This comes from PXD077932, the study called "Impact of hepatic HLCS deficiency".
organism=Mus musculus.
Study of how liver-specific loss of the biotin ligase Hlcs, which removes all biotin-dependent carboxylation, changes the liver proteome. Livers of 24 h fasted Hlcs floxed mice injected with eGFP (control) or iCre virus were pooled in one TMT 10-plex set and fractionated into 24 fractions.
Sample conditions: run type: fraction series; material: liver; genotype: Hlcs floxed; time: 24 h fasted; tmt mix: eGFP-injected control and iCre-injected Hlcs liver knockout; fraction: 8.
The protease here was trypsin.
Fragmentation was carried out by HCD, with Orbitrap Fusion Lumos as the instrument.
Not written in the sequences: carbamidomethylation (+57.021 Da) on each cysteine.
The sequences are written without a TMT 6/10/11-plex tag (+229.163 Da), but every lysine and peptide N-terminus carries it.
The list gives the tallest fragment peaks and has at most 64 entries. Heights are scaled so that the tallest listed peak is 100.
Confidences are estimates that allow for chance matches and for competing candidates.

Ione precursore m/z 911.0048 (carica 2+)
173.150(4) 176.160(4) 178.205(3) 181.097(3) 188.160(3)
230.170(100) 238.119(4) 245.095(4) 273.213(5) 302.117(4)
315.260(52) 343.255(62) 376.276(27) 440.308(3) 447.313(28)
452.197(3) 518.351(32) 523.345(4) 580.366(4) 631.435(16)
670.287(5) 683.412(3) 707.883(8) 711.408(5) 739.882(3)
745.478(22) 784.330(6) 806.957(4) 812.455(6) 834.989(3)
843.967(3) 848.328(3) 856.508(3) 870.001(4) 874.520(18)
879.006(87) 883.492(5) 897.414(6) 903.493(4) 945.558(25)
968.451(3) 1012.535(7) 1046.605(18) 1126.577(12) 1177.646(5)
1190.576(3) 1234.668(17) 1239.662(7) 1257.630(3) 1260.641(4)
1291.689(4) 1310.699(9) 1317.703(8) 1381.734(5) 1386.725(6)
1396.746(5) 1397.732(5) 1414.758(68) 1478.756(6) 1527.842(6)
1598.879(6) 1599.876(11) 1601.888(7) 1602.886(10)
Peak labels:
m/z 376.276: y1 +K
m/z 447.313: y2 +A
m/z 518.351: y3 +A
m/z 631.435: y4 +L
m/z 745.478: y5 +N
m/z 874.520: y6 +E
m/z 945.558: y7 +A
m/z 1046.605: y8 +T
m/z 1177.646: y9 +M
m/z 1234.668: y10 +G
m/z 1478.756: y12 +PM(+15.99)
m/z 739.882: y12++
m/z 343.255: b1 +L
m/z 440.308: b2 +P
m/z 1190.576: b9
m/z 856.508: y6-H2O
m/z 1317.703: y11-CH4SO
m/z 1414.758: y12-CH4SO
m/z 707.883: y12-CH4SO++
m/z 523.345: b3-CH4SO
m/z 580.366: b4-CH4SO
m/z 711.408: b5-CH4SO
m/z 812.455: b6-CH4SO
m/z 883.492: b7-CH4SO
m/z 1012.535: b8-CH4SO
m/z 1126.577: b9-CH4SO
m/z 1239.662: b10-CH4SO
m/z 1310.699: b11-CH4SO
m/z 1381.734: b12-CH4SO
m/z 315.260: a1
m/z 879.006: parent-CH4SO++
m/z 245.095: int(PM(+15.99))
m/z 302.117: int(PM(+15.99)G)
m/z 230.170: tag ion
Best candidate: LPM(+15.99)GMTAENLAAK
Conf.: very strong
Mods: oxidation on M3; Calculated mass: 1819.9942 Da; Precursor error: +0.5 ppm; Matched intensity: 83%; Residues whose order the peaks leave open: none